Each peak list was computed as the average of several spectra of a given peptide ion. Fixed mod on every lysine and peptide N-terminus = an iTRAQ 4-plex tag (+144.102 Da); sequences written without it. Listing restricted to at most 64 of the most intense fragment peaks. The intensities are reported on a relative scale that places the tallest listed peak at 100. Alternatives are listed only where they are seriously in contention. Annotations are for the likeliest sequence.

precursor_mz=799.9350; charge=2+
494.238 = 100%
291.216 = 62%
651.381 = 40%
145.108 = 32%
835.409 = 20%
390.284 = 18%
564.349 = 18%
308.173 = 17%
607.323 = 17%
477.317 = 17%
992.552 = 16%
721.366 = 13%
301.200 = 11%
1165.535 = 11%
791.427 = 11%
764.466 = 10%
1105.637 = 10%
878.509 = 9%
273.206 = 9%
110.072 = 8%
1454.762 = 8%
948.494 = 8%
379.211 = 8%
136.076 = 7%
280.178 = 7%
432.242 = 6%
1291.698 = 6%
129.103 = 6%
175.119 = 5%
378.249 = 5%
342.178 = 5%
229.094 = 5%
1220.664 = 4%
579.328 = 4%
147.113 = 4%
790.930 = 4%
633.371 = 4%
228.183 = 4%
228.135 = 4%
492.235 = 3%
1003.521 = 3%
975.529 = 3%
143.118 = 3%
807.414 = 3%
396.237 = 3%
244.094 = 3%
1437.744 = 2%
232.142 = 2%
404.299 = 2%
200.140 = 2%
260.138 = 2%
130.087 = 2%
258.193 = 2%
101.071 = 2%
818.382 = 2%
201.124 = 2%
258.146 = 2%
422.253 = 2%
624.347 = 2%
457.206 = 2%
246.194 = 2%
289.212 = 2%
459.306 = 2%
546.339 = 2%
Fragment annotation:
| m/z | ion |
|---|---|
| 136.076 | Y immonium |
| 145.108 | cleaved tag |
| 200.140 | int. IN-CO |
| 201.124 | int. IS |
| 228.135 | int. IN |
| 229.094 | int. NN |
| 273.206 | y1-H2O |
| 280.178 | a1 |
| 291.216 | y1 |
| 308.173 | b1 |
| 342.178 | int. INN |
| 379.211 | b2 |
| 390.284 | y2 |
| 457.206 | int. DINN |
| 459.306 | y3-H2O |
| 477.317 | y3 |
| 494.238 | b3 |
| 546.339 | y4-H2O |
| 564.349 | y4 |
| 579.328 | a4 |
| 607.323 | b4 |
| 633.371 | y5-H2O |
| 651.381 | y5 |
| 721.366 | b5 |
| 764.466 | y6 |
| 790.930 | parent-H2O^2 |
| 791.427 | parent-NH3^2 |
| 807.414 | a6 |
| 818.382 | b6-NH3 |
| 835.409 | b6 |
| 878.509 | y7 |
| 948.494 | b7 |
| 975.529 | y8-NH3 |
| 992.552 | y8 |
| 1105.637 | y9 |
| 1220.664 | y10 |
| 1291.698 | y11 |
Proposed peptide: YADINNISSSVK
Match confidence: 99%
Modified residues: only the fixed ones; Formula: C64[13C]6H115N17[15N]2O23; Theoretical neutral mass: 1597.8555 Da; Explained intensity: 82%; Bonds covered: 11 of 11; Protein: Leucine aminopeptidase (LAP, Q8IL11); Species: Plasmodium falciparum

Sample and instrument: The sample analysed here came from Plasmodium falciparum. The spectra were recorded with HCD fragmentation.